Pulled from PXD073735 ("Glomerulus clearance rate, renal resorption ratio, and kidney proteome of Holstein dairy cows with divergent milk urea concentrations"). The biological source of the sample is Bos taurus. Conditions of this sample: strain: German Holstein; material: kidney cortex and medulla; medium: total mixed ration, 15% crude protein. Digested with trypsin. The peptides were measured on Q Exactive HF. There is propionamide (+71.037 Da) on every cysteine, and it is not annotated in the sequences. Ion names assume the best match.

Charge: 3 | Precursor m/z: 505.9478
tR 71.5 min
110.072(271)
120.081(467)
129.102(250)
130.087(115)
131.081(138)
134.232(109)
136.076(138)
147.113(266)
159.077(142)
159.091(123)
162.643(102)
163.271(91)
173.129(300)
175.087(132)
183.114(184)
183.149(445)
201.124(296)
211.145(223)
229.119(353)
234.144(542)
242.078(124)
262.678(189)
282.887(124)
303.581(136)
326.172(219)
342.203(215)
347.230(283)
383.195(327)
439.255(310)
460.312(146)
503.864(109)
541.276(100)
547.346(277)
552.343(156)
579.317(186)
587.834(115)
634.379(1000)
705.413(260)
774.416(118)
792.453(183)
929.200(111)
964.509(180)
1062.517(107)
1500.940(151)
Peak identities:
y1 +K 147.113
y2 +S 234.144
y3 +L 347.230
y4 +L 460.312
y5 +S 547.346
y6 +S 634.379
y7 +A 705.413
y8 +S 792.453
y10 +GD 964.509
b2 +LD 229.119
b3 +L 342.203
b4 +P 439.255
b5 +I 552.343
y1-H2O 129.102
y1-NH3 130.087
a2 201.124
int SA-CO 131.081
int SA 159.077
int LP-CO 183.149
int LP 211.145
int DLP 326.172
int PIGD 383.195
Proposed sequence: LDLPIGDSASSLLSK (99%)
Calculated mass: 1514.8192 Da
Error: +1.6 ppm
Bond coverage: 12 of 14
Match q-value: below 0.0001
Taxon: Bos taurus
Observed mass: 1514.822 Da